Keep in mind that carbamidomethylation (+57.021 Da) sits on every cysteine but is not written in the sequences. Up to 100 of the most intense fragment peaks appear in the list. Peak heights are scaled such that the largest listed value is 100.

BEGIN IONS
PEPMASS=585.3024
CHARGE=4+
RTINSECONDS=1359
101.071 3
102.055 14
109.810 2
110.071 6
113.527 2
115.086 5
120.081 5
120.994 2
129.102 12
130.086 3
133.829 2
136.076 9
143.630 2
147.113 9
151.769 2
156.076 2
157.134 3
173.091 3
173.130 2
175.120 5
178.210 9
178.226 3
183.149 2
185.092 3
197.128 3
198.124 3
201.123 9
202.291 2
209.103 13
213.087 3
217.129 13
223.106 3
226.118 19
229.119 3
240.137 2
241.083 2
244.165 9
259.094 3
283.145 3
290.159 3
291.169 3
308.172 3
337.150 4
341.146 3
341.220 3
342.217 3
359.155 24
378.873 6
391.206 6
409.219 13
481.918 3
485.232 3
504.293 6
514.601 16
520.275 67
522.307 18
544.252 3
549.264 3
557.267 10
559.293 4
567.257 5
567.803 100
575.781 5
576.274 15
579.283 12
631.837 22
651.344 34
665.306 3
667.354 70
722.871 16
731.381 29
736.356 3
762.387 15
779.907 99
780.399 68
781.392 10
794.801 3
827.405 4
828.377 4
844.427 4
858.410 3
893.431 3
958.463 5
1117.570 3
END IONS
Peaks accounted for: y1 +R 175.120, y9^2 567.803, y9^3 378.873, y10^2 +Q 631.837, y11^2 +A 667.354, y12^2 +Q 731.381, y13^2 +P 779.907, y13^3 520.275, y14^2 +E 844.427, b2 +HA 209.103, b3 +V 308.172, b4 +T 409.219, b5 +I 522.307, b6 +E 651.344, b7 +E 780.399, y9-17 1117.570, y9-17^2 559.293, y12-17^2 722.871, b3-18 290.159, b4-18 391.206, b5-18 504.293, b7-18 762.387, int VT-28 173.130, int PQ-28 198.124, int VT 201.123, int PQ 226.118, int EE-18 241.083, int EE 259.094, imm Q 101.071, imm E 102.055, imm H 110.071, imm Y 136.076, b7 iso1 781.392
Top hit: HAVTIEEPQAQPQVSQTRYR, very strong, 99%
Modified residues: none | Formula: C100H160N32O33 | Calculated mass: 2337.1826 Da | Precursor mass error: -0.9 ppm | Bonds covered: 11 of 19 | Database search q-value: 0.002 | Stretches of unproven order: H1-A2, P12-Y19

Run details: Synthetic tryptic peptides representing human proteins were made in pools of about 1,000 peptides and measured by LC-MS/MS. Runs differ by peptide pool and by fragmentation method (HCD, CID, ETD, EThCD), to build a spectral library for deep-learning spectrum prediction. Experimental condition: run type: standard; material: synthetic tryptic peptide pool. Fragmentation: HCD; instrument: Orbitrap Fusion ETD. The sample consists of synthetic peptides.